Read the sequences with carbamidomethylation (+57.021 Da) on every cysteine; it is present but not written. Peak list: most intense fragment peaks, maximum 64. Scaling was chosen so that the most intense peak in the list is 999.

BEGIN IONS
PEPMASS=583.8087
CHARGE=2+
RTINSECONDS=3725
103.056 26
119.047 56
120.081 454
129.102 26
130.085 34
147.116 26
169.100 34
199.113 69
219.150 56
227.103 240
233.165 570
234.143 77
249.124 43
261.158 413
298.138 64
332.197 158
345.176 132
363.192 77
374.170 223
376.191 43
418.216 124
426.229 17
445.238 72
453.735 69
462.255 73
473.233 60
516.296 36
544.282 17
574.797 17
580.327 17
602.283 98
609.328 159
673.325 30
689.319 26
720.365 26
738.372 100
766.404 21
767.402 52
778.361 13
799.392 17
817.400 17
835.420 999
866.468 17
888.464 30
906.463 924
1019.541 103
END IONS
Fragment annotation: y2 234.143, y3 363.192, y4 462.255, y5 609.328, y6 738.372, y7 835.420, y7^2 418.216, y8 906.463, y8^2 453.735, y9 1019.541, b2 261.158, b3 332.197, y1-H2O 129.102, y1-NH3 130.085, y3-H2O 345.176, y6-H2O 720.365, y7-H2O 817.400, a2 233.165, parent-H2O^2 574.797, internal PE 227.103, internal APE 298.138, internal PEF 374.170, internal EFV 376.191, internal PEFVE 602.283, internal PEFVES 689.319, F immonium 120.081
Proposed peptide: FLAPEFVESK (high)
Mods: none
Elemental formula: C56H83N11O16
Calculated monoisotopic mass: 1165.6019 Da
Precursor mass error: +0.8 ppm
Matched intensity: 88%
Cleavages seen: 8 of 9
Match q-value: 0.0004
Neutral mass: 1165.603 Da

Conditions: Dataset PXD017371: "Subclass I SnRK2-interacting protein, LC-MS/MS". Taxonomy: Arabidopsis thaliana. Recorded for this sample: material: seedlings, GFP immunoprecipitate; extract: anti-GFP co-immunoprecipitation. For digestion, trypsin was used. The experiment used TripleTOF 5600 as its mass spectrometer.